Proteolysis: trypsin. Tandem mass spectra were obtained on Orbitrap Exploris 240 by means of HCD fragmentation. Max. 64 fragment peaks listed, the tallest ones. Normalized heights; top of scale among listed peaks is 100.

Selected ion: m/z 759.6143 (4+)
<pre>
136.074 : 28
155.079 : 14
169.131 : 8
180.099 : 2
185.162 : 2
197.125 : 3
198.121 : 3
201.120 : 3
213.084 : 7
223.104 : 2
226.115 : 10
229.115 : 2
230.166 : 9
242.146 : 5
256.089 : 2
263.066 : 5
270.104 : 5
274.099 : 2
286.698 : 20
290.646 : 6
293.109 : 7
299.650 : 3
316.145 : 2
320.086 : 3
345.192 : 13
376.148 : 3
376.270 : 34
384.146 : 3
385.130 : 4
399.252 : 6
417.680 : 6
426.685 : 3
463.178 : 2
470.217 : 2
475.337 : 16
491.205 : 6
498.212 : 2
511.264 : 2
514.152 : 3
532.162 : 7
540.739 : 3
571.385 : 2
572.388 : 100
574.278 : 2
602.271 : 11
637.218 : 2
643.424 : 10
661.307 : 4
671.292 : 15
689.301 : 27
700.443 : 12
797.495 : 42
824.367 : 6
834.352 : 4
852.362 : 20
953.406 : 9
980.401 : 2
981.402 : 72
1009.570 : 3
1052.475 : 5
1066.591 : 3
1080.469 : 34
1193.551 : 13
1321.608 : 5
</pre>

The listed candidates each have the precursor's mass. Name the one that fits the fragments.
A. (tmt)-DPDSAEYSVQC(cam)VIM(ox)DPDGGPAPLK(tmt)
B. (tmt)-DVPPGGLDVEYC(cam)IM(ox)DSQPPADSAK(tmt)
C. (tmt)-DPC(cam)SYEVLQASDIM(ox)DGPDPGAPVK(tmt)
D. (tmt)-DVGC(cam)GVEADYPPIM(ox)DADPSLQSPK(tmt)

(tmt)-DPC(cam)SYEVLQASDIM(ox)DGPDPGAPVK(tmt), listed as C.

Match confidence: 0.99
Explained peaks: 572.39 = y3, 981.40 = b6, 797.50 = y6, 1080.47 = b7, 376.27 = y1, 136.07 = immonium Y, 689.30 = b4, 852.36 = b5, 286.70 = y3^2, 475.34 = y2, 671.29 = b4-H2O, 155.08 = internal GP, 1193.55 = b8, 345.19 = b1, 700.44 = y5, 602.27 = b3, 643.42 = y4, 226.12 = internal PGA, 230.17 = whole tag, 953.41 = a6, 169.13 = internal PV-CO, 213.08 = internal PD, 293.11 = internal YE, 399.25 = y6^2, 824.37 = a5, 242.15 = internal LQ, 263.07 = internal M(ox)D, 1321.61 = b9, 270.10 = internal DGP, 1052.48 = a7, 385.13 = internal DGPD, 661.31 = a4, 834.35 = b5-H2O, 1066.59 = y9, 1009.57 = y8, 197.13 = internal PV, 320.09 = internal M(ox)DG, 376.15 = internal DIM(ox), 201.12 = internal EV-CO, 316.15 = internal SDI, 256.09 = internal ASD-H2O, 637.22 = internal PC(cam)SYE, 274.10 = internal ASD, 574.28 = a3, 463.18 = internal SDIM(ox), 229.12 = internal EV